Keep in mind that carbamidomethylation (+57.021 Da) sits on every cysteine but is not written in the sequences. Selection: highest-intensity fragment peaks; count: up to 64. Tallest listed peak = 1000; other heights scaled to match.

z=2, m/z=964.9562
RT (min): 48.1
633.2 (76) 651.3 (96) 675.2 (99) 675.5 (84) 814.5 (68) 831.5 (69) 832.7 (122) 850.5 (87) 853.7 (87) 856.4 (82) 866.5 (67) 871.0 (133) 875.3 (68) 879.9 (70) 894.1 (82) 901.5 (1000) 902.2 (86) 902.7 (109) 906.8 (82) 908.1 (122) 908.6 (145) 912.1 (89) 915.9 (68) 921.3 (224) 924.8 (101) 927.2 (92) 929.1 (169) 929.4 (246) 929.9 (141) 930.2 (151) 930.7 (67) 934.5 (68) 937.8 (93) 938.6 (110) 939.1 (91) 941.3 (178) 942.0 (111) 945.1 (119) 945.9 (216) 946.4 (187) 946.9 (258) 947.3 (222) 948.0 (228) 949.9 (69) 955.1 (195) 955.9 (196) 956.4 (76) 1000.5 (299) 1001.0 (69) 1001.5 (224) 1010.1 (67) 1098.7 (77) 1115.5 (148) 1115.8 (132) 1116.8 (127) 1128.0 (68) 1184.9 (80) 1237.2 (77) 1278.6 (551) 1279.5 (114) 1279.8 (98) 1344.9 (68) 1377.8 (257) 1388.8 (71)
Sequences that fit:
#1 TSAEYVYDVPEGWKER 90%
Modifications: none
Chemical formula: C87H125N21O29
Explained intensity: 36%
Cleavages seen: 7 of 15
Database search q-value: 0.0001
Order taken from the database: T1-S2, A3-Y5, P10-E11, G12-R16
Marked peaks: y7 (901.5) | y10 (1278.6) | y8 (1000.5) | y11 (1377.8) | b8 (929.4) | prec-H2O(2+) (955.9) | y9 (1115.5) | y14(2+) (871.0) | y10 M+1 (1279.5) | y5 (675.2) | b6 (651.3) | b6-H2O (633.2) | b7 (814.5)

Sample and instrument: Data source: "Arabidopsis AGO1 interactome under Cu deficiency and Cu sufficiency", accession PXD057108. Organism: Arabidopsis thaliana. Sample details: strain: Col-0; material: seedlings; time: 12 days growth; extract: Strep-Tactin affinity purification of TST-AGO1 complexes. Protease: trypsin. The spectra come from Orbitrap Fusion, and fragmentation was by CID. Fragment m/z values are accurate only to about 0.5.